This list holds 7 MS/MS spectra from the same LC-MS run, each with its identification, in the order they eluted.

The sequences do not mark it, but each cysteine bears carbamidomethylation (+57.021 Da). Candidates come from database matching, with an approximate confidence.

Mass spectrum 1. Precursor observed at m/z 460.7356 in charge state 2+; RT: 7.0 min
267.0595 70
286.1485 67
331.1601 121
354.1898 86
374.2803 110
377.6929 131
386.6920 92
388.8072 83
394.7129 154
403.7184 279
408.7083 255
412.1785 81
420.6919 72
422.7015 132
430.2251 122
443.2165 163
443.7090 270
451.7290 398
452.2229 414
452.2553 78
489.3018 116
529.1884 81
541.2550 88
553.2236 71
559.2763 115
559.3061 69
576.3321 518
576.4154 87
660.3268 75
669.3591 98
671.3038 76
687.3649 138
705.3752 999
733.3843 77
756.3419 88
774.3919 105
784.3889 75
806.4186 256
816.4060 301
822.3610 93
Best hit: NTESDKVK
Confidence in the match: 0.99
Mass error: -4.8 ppm | Intensity explained: 58%
Interpreted peaks: 374.2803 y3, 489.3018 y4, 576.3321 y5, 705.3752 y6, 806.4186 y7, 403.7184 y7^2+, 559.3061 y5-17, 687.3649 y6-18, 394.7129 y7-18^2+, 529.1884 b5-18, 756.3419 b7-18, 451.7290 parent-18^2+, 452.2229 parent-17^2+, 331.1601 SDK internal, 430.2251 SDKV internal

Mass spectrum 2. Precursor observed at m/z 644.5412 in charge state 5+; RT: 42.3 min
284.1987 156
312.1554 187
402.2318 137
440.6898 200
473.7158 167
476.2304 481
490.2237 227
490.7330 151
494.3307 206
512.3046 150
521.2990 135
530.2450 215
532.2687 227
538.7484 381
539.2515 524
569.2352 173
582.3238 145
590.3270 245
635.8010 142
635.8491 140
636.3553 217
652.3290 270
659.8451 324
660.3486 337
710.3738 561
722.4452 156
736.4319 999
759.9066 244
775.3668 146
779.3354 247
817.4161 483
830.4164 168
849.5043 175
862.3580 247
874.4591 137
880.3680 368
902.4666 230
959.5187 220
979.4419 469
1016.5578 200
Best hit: DSEVHPNTVPIILGLDVTGSMGHIPHELIK
Confidence in the match: 0.90
Mass error: -3.4 ppm | Intensity explained: 58%
Interpreted peaks: 736.4319 y6, 849.5043 y7, 659.8451 y12^2+, 710.3738 y13^2+, 759.9066 y14^2+, 817.4161 y15^2+, 902.4666 y17^2+, 779.3354 b7, 880.3680 b8, 440.6898 b8^2+, 979.4419 b9, 490.2237 b9^2+, 538.7484 b10^2+, 862.3580 b8-18, 530.2450 b10-17^2+, 494.3307 PIILG internal, 590.3270 PHELI internal, 660.3486 y12^2+ isotope

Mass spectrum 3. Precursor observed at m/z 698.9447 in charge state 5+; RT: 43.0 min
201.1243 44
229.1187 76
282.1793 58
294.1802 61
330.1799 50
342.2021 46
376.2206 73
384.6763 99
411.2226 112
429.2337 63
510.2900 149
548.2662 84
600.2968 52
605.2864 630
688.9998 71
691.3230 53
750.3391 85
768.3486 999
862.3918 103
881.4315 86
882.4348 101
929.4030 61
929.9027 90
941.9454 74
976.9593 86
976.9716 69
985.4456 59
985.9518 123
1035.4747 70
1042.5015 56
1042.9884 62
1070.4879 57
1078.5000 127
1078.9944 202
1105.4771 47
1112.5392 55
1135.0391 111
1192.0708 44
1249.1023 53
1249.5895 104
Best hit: DLLSVLTAASHKLDHSEGSFDSADLIYGGDTQK
Confidence in the match: 0.90
Mass error: -0.8 ppm | Intensity explained: 60%
Interpreted peaks: 376.2206 y3, 548.2662 y5, 605.2864 y6, 768.3486 y7, 384.6763 y7^2+, 881.4315 y8, 1192.0708 y22^2+, 229.1187 b2, 342.2021 b3, 429.2337 b4, 1112.5392 b21^2+, 1249.1023 b24^2+, 750.3391 y7-18, 1249.5895 y12-18, 411.2226 b4-18, 510.2900 b5-18, 201.1243 a2

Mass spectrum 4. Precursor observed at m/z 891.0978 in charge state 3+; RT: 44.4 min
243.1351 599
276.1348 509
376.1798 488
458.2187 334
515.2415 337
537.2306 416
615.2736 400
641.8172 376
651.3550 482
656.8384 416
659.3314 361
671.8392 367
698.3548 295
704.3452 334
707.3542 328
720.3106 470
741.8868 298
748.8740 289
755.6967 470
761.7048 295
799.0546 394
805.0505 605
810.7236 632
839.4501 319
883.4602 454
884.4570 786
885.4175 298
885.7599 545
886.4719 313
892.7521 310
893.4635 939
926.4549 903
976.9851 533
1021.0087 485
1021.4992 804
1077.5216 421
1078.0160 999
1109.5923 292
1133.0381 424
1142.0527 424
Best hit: EIFQNSTPAETIQFVEDAFKDNK
Confidence in the match: 0.90
Mass error: -3.6 ppm | Intensity explained: 33%
Interpreted peaks: 376.1798 y3, 651.3550 y5, 926.4549 y16^2+, 976.9851 y17^2+, 1077.5216 y19^2+, 243.1351 b2, 1133.0381 y20-17^2+, 615.2736 b5-17, 885.4175 parent-17^3+, 885.7599 parent-17^3+ isotope, 1078.0160 y19^2+ isotope

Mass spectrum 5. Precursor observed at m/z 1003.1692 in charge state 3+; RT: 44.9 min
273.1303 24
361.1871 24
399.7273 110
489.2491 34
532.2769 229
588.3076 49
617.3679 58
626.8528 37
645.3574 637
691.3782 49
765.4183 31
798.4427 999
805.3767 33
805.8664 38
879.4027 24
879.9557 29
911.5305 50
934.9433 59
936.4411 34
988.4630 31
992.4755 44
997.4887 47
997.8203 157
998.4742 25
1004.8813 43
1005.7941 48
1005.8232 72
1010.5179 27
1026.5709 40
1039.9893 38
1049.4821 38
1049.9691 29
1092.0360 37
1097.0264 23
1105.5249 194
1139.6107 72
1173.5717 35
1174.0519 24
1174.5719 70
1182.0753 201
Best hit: IFIDGVPMDNFGSSFQINNIPINLADR
Confidence in the match: 0.90
Mass error: -1.7 ppm | Intensity explained: 67%
Interpreted peaks: 361.1871 y3, 588.3076 y5, 798.4427 y7, 399.7273 y7^2+, 911.5305 y8, 1139.6107 y10, 626.8528 y11^2+, 879.9557 y16^2+, 1010.5179 y18^2+, 1182.0753 y21^2+, 645.3574 b6, 988.4630 b9, 1173.5717 y21-17^2+, 617.3679 a6, 997.4887 parent-17^3+, 997.8203 parent-17^3+ isotope

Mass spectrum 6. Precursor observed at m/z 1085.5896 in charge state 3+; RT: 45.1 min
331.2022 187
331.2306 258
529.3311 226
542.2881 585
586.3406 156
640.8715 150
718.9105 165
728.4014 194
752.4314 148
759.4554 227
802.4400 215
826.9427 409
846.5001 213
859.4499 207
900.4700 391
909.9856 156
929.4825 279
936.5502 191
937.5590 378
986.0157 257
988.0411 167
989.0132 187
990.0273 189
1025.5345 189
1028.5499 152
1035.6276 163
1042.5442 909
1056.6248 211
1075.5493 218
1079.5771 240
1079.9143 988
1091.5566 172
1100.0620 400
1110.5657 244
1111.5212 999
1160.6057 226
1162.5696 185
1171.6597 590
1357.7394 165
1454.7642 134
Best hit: EKGNIPIAIVATAGTTDFGNIDPLSEISVLAK
Confidence in the match: 0.90
Mass error: +0.7 ppm | Intensity explained: 65%
Interpreted peaks: 331.2306 y3, 759.4554 y7, 846.5001 y8, 1056.6248 y10, 1171.6597 y11, 586.3406 y11^2+, 728.4014 y14^2+, 859.4499 y16^2+, 909.9856 y17^2+, 989.0132 y19^2+, 1110.5657 y22^2+, 542.2881 b5, 752.4314 b7, 936.5502 b9, 1035.6276 b10, 718.9105 b15^2+, 826.9427 b17^2+, 900.4700 b18^2+, 986.0157 b20^2+, 1042.5442 b21^2+, 1100.0620 b22^2+, 1091.5566 b22-17^2+, 1079.5771 parent-18^3+, 1079.9143 parent-17^3+

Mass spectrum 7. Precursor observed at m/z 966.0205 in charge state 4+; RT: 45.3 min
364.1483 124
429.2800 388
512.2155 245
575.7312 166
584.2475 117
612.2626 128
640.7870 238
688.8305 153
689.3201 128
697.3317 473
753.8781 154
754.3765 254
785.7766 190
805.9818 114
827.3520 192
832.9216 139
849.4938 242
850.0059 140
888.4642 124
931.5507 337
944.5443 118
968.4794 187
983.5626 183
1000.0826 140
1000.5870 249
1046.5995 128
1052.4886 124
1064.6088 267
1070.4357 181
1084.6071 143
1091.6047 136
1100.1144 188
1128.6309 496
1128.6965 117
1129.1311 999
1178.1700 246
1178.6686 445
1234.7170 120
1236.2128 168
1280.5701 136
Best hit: SFEFTNTGDAPLLIVGAESTLSSIVVTKPAAAIMPGKK
Confidence in the match: 0.90
Mass error: -3.0 ppm | Intensity explained: 59%
Interpreted peaks: 429.2800 y4, 983.5626 y10, 805.9818 y16^2+, 849.4938 y17^2+, 1000.0826 y20^2+, 1064.6088 y21^2+, 1100.1144 y22^2+, 1128.6309 y23^2+, 1178.1700 y24^2+, 785.7766 y24^3+, 1234.7170 y25^2+, 364.1483 b3, 612.2626 b5, 827.3520 b7, 1070.4357 b10, 1280.5701 b12, 1091.6047 y22-17^2+, 1000.5870 y20^2+ isotope, 1129.1311 y23^2+ isotope, 1178.6686 y24^2+ isotope

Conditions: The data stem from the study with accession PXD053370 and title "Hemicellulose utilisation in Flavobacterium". Sample organism: Flavobacterium sp. F52. Sample conditions: strain: DSM2064 (UW101); material: whole cells; medium: minimal A medium with glucose. Protease used: trypsin. Instrument of acquisition: Orbitrap Fusion.